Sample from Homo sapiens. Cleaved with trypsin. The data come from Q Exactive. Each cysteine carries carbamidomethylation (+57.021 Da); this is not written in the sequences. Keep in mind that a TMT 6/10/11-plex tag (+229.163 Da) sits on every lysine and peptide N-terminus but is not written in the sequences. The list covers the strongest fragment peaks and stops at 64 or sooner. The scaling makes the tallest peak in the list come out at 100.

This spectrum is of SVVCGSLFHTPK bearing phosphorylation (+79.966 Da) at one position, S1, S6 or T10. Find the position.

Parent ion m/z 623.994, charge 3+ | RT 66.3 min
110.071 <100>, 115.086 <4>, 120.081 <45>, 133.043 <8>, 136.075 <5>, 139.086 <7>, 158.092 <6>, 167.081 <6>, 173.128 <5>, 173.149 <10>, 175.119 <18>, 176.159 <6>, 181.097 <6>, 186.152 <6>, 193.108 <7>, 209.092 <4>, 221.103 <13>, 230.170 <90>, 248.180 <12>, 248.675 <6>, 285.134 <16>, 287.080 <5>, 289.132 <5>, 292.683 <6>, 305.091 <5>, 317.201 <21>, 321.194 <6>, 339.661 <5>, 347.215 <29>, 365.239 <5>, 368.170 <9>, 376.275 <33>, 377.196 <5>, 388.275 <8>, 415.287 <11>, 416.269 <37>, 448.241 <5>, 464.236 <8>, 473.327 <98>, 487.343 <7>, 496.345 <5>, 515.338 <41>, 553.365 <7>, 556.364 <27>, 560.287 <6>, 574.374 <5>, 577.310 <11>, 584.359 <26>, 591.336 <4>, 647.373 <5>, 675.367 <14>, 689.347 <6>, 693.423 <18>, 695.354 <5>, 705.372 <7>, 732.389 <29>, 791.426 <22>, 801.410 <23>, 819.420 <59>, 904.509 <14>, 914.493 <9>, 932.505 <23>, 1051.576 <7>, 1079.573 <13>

The ion evidence from b6 at 819.420, b7 at 932.505 and b8 at 1079.573 matches a modified T10 and not a modification on S6. A fit to b2 at 416.269, b3 at 515.338 and b6 at 819.420 is obtained with T10 and not with S1. With the modification at T10, the peptide reads SVVCGSLFHT(+79.97)PK.

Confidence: confident
Ion assignments:
m/z 110.071: imm H
m/z 120.081: imm F
m/z 133.043: imm C(cam)
m/z 230.170: cleaved tag
m/z 285.134: internal FH
m/z 287.080: internal CGS-H2O
m/z 305.091: internal CGS
m/z 317.201: b1
m/z 347.215: y4-H3PO4²⁺
m/z 376.275: y1
m/z 388.275: a2
m/z 416.269: b2
m/z 473.327: y2
m/z 487.343: a3
m/z 515.338: b3
m/z 556.364: y3-H3PO4
m/z 591.336: prec-H3PO4³⁺
m/z 647.373: a4
m/z 675.367: b4
m/z 693.423: y4-H3PO4
m/z 732.389: b5
m/z 791.426: a6
m/z 801.410: b6-H2O
m/z 819.420: b6
m/z 904.509: a7
m/z 914.493: b7-H2O
m/z 932.505: b7
m/z 1051.576: a8
m/z 1079.573: b8